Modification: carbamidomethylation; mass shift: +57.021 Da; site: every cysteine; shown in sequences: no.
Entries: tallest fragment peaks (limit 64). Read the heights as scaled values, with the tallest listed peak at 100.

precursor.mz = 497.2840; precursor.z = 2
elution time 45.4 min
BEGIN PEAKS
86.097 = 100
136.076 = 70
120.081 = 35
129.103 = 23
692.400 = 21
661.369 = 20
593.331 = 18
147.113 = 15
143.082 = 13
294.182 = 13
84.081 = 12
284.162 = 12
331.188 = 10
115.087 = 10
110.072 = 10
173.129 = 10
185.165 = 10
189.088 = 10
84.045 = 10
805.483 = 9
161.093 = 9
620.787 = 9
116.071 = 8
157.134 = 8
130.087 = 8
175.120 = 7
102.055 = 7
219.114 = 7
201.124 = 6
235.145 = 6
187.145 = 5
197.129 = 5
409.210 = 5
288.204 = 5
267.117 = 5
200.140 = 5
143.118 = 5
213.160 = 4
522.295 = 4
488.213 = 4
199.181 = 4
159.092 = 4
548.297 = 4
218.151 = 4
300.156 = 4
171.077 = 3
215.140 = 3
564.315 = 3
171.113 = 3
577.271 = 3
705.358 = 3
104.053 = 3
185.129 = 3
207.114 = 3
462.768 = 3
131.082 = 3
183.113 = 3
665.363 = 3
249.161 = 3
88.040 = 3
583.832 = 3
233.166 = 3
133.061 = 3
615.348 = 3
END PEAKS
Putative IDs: {"TSIVFDIAK": "confident, 99%"}
Modified residues: none; Theoretical neutral mass: 992.5542 Da; Mass error: -0.8 ppm; Matched intensity: 47%; Observed mass: 992.553 Da
Matched peaks:
BEGIN PEAKS
86.097 = 100 = L/I immonium
136.076 = 70 = n/a
120.081 = 35 = F immonium
129.103 = 23 = y1-H2O
692.400 = 21 = y6
661.369 = 20 = n/a
593.331 = 18 = y5
147.113 = 15 = y1
143.082 = 13 = n/a
294.182 = 13 = n/a
84.081 = 12 = K-NH3 immonium
284.162 = 12 = b3-H2O
331.188 = 10 = n/a
115.087 = 10 = n/a
110.072 = 10 = n/a
173.129 = 10 = n/a
185.165 = 10 = n/a
189.088 = 10 = b2
84.045 = 10 = n/a
805.483 = 9 = y7
161.093 = 9 = a2
620.787 = 9 = n/a
116.071 = 8 = n/a
157.134 = 8 = n/a
130.087 = 8 = y1-NH3
175.120 = 7 = n/a
102.055 = 7 = n/a
219.114 = 7 = n/a
201.124 = 6 = y2-NH3
235.145 = 6 = n/a
187.145 = 5 = n/a
197.129 = 5 = n/a
409.210 = 5 = n/a
288.204 = 5 = n/a
267.117 = 5 = n/a
200.140 = 5 = y2-H2O
143.118 = 5 = n/a
213.160 = 4 = n/a
522.295 = 4 = n/a
488.213 = 4 = n/a
199.181 = 4 = n/a
159.092 = 4 = n/a
548.297 = 4 = n/a
218.151 = 4 = y2
300.156 = 4 = int DIA
171.077 = 3 = b2-H2O
215.140 = 3 = n/a
564.315 = 3 = n/a
171.113 = 3 = n/a
577.271 = 3 = n/a
705.358 = 3 = n/a
104.053 = 3 = n/a
185.129 = 3 = n/a
207.114 = 3 = n/a
462.768 = 3 = n/a
131.082 = 3 = n/a
183.113 = 3 = n/a
665.363 = 3 = n/a
249.161 = 3 = n/a
88.040 = 3 = D immonium
583.832 = 3 = n/a
233.166 = 3 = n/a
133.061 = 3 = n/a
615.348 = 3 = n/a
END PEAKS

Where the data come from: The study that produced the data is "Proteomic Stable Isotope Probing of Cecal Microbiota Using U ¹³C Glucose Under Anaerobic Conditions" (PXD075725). Recorded for this sample: organism: mouse cecal microbiota; treatment: 100% U-13C glucose labelling; medium: deoxygenated M9 medium with 0.3 g/L sodium thioglycolate; setting: anaerobic incubation. The proteins had been digested by trypsin. Instrument = Orbitrap Fusion Lumos; fragmentation = HCD.